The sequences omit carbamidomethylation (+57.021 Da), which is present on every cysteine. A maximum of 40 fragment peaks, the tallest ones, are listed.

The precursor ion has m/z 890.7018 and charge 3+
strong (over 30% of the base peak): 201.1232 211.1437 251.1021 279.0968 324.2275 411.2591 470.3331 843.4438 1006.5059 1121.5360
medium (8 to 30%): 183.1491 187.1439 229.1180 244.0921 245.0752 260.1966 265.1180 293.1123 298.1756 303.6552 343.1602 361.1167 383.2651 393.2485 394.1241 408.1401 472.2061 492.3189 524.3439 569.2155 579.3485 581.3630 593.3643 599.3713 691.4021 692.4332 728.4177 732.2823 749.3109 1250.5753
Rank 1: DLNENYDDYDYEDYDEEPIIK
Estimated probability: 0.99
Precursor mass error: +0.7 ppm | Intensity explained: 78% | Cleavages seen: 13 of 20 | Organism: Streptococcus mutans | Neutral mass: 2669.084 Da
Annotated peaks: internal PI-CO = 183.1491 | y3++ = 187.1439 | a2 = 201.1232 | internal PI = 211.1437 | b2 = 229.1180 | internal NE = 244.0921 | internal ED = 245.0752 | internal YD-CO = 251.1021 | y2 = 260.1966 | internal YE-CO = 265.1180 | internal YD = 279.0968 | internal YE = 293.1123 | internal PII = 324.2275 | b3 = 343.1602 | internal YDD = 394.1241 | internal DYE = 408.1401 | y4 = 470.3331 | b4 = 472.2061 | b5-NH3 = 569.2155 | y5-H2O = 581.3630 | y5 = 599.3713 | y6 = 728.4177 | b6-NH3 = 732.2823 | b6 = 749.3109 | y7 = 843.4438 | y8 = 1006.5059 | y9 = 1121.5360 | y10 = 1250.5753

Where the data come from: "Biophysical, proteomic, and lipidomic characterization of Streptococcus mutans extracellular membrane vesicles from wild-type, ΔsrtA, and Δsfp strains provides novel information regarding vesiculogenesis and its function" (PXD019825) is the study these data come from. The sample was taken from Streptococcus mutans serotype C. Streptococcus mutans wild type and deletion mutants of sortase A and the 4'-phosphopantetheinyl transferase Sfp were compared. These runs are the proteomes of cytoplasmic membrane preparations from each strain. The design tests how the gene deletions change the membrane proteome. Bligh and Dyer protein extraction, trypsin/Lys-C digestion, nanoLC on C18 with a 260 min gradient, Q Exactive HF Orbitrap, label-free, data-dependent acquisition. Recorded for this sample: material: cytoplasmic membrane; medium: Terleckyj defined medium; genotype: wild type. Digest: trypsin. Mass spectrometer: Q Exactive HF.